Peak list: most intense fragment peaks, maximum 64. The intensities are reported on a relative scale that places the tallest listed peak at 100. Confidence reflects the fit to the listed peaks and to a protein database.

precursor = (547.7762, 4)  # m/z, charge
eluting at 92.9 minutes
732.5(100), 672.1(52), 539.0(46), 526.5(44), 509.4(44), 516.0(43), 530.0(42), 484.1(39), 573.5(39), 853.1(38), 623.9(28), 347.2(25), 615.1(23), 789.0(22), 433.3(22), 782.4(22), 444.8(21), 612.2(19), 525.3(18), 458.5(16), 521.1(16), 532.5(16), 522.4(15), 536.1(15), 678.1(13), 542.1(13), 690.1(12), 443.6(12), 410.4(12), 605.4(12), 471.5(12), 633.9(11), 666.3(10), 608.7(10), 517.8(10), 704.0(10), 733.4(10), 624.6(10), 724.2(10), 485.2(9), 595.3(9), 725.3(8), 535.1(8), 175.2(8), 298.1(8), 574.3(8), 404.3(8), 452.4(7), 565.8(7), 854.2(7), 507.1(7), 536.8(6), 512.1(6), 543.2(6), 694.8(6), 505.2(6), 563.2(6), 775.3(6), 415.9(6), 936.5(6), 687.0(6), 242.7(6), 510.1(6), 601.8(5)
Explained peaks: 175.2 y1; 347.2 y3; 484.1 y4; 242.7 y4²⁺; 612.2 y5; 782.4 y7; 522.4 y9²⁺; 601.8 y16³⁺; 444.8 b6²⁺; 509.4 b7²⁺; 573.5 b8²⁺; 623.9 b9²⁺; 704.0 b10²⁺; 732.5 b11²⁺; 789.0 b12²⁺; 853.1 b13²⁺; 633.9 b15³⁺; 672.1 b16³⁺; 595.3 y5-NH3; 694.8 b10-H2O²⁺; 485.2 y4 isotope
Best match: (tmt)-RAANVFEQTC(cam)GLQHGDR
Reliability: 99%
Other possibilities: n/a
Modified residues: a TMT 6/10/11-plex tag on the N-terminus and carbamidomethylation on C10
Formula: C88[13C]4H147N30[15N]O29S
Calculated monoisotopic mass: 2187.0806 Da
Explained intensity: 48%
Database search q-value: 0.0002
Precursor neutral mass: 2187.076 Da
Residues whose order the peaks leave open: A2-F6

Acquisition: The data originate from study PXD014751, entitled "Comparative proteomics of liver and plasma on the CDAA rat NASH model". Sample from Rattus norvegicus. Experimental condition: strain: Han Wistar (RjHan:WI); time: 12 weeks on diet; diet: CDAA and CSAA animals mixed in one TMT plex. Proteolytic enzyme: trypsin. The instrument in this experiment was Orbitrap Fusion Lumos; ions were fragmented by CID. Fragments were measured at unit resolution, so match them within 0.5 m/z.